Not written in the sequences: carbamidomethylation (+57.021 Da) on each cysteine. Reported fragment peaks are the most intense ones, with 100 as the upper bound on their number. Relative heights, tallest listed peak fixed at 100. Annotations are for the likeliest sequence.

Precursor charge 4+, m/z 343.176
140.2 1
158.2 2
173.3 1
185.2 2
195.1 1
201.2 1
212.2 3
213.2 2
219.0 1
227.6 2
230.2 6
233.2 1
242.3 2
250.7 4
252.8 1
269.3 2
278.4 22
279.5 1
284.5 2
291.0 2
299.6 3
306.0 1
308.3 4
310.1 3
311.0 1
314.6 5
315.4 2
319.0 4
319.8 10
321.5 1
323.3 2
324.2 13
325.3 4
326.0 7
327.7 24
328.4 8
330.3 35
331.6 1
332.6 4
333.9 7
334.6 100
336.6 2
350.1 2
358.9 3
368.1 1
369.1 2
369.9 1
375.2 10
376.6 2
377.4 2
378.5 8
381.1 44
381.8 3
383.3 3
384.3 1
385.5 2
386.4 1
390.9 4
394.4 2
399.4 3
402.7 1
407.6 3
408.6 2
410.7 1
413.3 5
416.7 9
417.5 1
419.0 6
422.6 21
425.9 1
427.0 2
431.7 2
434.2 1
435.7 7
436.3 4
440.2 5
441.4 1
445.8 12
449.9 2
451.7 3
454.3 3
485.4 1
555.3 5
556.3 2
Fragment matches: {"y3": 383.3, "y4": 454.3, "y5": 555.3, "y5++": 278.4, "y6++": 327.7, "y10+++": 381.1, "b2": 230.2, "y3 isotope": 384.3, "y5 isotope": 556.3}
Best hit: DNNRDTVTAVHK, probability 0.99
Chemical formula: C55H92N20O21
Matched intensity: 22%
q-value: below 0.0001

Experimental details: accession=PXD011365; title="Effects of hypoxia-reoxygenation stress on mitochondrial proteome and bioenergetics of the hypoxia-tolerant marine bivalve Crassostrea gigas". Biological source: Magallana gigas. Sample details: material: gill mitochondria; extract: phosphoprotein-enriched mitochondrial proteins. The peptides come from proteins digested with trypsin. The fragment scans are low resolution (about ±0.5 m/z).